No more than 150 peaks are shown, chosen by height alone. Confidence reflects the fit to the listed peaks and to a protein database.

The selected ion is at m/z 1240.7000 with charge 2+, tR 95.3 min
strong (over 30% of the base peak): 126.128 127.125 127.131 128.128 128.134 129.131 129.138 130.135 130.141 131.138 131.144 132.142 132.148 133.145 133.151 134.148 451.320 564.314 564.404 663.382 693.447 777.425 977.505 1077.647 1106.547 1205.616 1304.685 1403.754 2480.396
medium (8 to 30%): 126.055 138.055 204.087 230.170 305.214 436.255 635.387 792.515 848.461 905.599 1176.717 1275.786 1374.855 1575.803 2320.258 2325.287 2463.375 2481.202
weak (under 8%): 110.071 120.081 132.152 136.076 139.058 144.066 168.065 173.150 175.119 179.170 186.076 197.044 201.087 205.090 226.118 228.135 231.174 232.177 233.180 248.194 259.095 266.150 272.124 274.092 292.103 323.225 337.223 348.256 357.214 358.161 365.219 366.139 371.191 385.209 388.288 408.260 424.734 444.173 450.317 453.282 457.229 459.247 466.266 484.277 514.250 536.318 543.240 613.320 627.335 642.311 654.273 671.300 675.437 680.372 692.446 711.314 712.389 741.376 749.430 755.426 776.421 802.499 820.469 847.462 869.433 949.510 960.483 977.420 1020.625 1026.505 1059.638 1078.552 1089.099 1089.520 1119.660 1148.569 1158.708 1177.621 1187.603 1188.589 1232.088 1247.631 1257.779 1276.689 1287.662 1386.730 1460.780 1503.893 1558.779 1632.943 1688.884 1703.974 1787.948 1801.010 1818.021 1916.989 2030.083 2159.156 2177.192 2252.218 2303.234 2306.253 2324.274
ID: (tmtpro)-MQVNAEEVVVGDLVEIK(tmtpro)
Estimated confidence: almost certain
Calculated mass: 2479.3853 Da
Mass error: +0.1 ppm
Share of listed intensity explained: 87%
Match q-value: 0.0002
Protein match: Sodium/potassium-transporting ATPase subunit alpha-3 (Atp1a3, P06687)
Residues: 168-184
Protein's organism: Rattus norvegicus
Precursor neutral mass: 2479.385 Da
Order not shown by the fragments: none
Annotated peaks:
  2480.40 precursor
  1205.62 b(8)
  1106.55 b(7)
  451.32 y(1)
  1304.69 b(9)
  1077.65 y(7)
  128.13 reporter ion
  127.13 reporter ion
  133.15 reporter ion
  693.45 y(3)
  133.15 reporter ion
  130.14 reporter ion
  130.14 reporter ion
  131.14 reporter ion
  131.14 reporter ion
  129.14 reporter ion
  129.13 reporter ion
  132.14 reporter ion
  126.13 reporter ion
  1403.75 b(10)
  128.13 reporter ion
  134.15 reporter ion
  132.15 reporter ion
  127.13 reporter ion
  564.31 b(2)
  977.51 b(6)
  564.40 y(2)
  663.38 b(3)
  777.43 b(4)
  1176.72 y(8)
  436.26 b(1)
  905.60 y(5)
  848.46 b(5)
  1275.79 y(9)
  1575.80 b(12)
  792.52 y(4)
  305.21 tag ion
  1374.86 y(10)
  635.39 a(3)
  1688.88 b(13)
  1787.95 b(14)
  1916.99 b(15)
  408.26 a(1)
  1503.89 y(11)
  1632.94 y(12)
  1818.02 y(14)
  1020.63 y(6)
  1188.59 b(8)-NH3
  1287.66 b(9)-NH3
  1177.62 a(8)
  675.44 y(3)-H2O
  1703.97 y(13)
  536.32 a(2)
  2030.08 b(16)
  1078.55 a(7)
  1460.78 b(11)
  1386.73 b(10)-NH3
  820.47 a(5)
  1089.52 b(7)-NH3
  749.43 a(4)
  949.51 a(6)
  1158.71 y(8)-H2O
  1558.78 b(12)-NH3
  1276.69 a(9)
  385.21 int(VGDL)
  1257.78 y(9)-H2O
  1059.64 y(7)-H2O
  444.17 int(NAEE)
  272.12 int(VGD)
  358.16 int(EEV)
  132.15 reporter ion
  228.14 int(QV)
  201.09 int(AE)
  457.23 int(EEVV)
  1187.60 b(8)-H2O
  960.48 b(6)-NH3
  371.19 int(VVGD)

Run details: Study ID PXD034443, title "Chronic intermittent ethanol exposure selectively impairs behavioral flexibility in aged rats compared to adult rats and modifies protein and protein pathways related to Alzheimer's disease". Sample: Rattus norvegicus. The sample: material: hippocampus; time: young adult (8 weeks old at start); tmt mix: ethanol gavage and water gavage rats; fraction: 23. Proteins were proteolysed with trypsin. The measurements were made on Q Exactive HF.